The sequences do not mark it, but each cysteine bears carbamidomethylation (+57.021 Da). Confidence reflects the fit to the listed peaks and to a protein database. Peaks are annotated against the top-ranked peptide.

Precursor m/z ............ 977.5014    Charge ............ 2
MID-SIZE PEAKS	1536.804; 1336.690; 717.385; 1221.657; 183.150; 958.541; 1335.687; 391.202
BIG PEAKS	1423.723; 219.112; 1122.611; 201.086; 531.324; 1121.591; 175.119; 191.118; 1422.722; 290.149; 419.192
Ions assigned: 175.119 is y1, 191.118 is a2, 201.086 is internal AE, 219.112 is b2, 290.149 is b3, 419.192 is b4, 531.324 is y4, 717.385 is y6, 958.541 is y8, 1121.591 is y9, 1335.687 is y11, 1336.690 is y11 isotope, 1422.722 is y12
Top candidate: AFAELSDVYQIADKVER (confidence 0.99)
Molecular formula: C87H136N22O29
Cleavages seen: 10 of 16
Source protein: Polyribonucleotide nucleotidyltransferase (pnp, A0AAJ5SH08)
Precursor neutral mass: 1952.988 Da

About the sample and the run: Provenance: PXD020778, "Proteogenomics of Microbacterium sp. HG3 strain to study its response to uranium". Derived from Microbacterium sp. The proteins were cleaved with trypsin. The peptides were measured on Q Exactive HF.